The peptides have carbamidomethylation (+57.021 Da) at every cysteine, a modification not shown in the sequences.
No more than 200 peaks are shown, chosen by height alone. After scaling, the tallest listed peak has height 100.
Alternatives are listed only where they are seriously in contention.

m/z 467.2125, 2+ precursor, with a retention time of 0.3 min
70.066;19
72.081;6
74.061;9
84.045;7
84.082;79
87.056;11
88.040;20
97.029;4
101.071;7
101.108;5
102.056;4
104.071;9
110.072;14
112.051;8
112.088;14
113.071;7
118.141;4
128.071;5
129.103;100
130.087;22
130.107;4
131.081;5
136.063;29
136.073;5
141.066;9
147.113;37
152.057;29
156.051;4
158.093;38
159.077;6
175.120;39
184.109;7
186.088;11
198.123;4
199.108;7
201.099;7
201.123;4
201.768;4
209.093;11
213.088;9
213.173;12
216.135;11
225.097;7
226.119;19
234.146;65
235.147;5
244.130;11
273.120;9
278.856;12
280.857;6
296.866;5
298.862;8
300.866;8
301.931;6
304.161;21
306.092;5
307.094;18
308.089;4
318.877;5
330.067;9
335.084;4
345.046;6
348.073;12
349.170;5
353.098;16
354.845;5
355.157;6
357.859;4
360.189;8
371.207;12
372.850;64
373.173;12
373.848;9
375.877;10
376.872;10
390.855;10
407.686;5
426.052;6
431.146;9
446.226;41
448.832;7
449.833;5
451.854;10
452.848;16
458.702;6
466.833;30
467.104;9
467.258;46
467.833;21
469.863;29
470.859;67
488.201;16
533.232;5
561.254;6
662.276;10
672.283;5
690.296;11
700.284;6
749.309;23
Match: DKEDPDSK
Posterior probability: 0.99
Not ruled out: -
Modifications: none
Elemental formula: C37H60N10O18
Calculated mass: 932.4087 Da
Precursor mass error: +1.9 ppm
Bonds covered: 6 of 7
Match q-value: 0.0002
From protein: Midasin (MDN1, Q9NU22)
Location: 4710-4717
Protein's organism: Homo sapiens
Marked peaks: {"70.066": "immonium P", "84.045": "immonium E-H2O", "84.082": "immonium K-NH3", "88.040": "a1", "101.108": "immonium K", "102.056": "immonium E", "129.103": "y1-H2O", "130.087": "y1-NH3", "130.107": "y1-H2O iso1", "147.113": "y1", "216.135": "a2", "226.119": "b2-H2O", "234.146": "y2", "235.147": "y2 iso1", "244.130": "b2", "349.170": "y3", "373.173": "b3", "446.226": "y4", "458.702": "p-NH3++", "488.201": "b4", "561.254": "y5", "672.283": "y6-H2O", "690.296": "y6", "700.284": "b6"}

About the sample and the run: The sample was prepared from Homo sapiens. Sample details: time: 1 h; method: label-free. Protease for the digest: trypsin. Tandem mass spectra were obtained by HCD.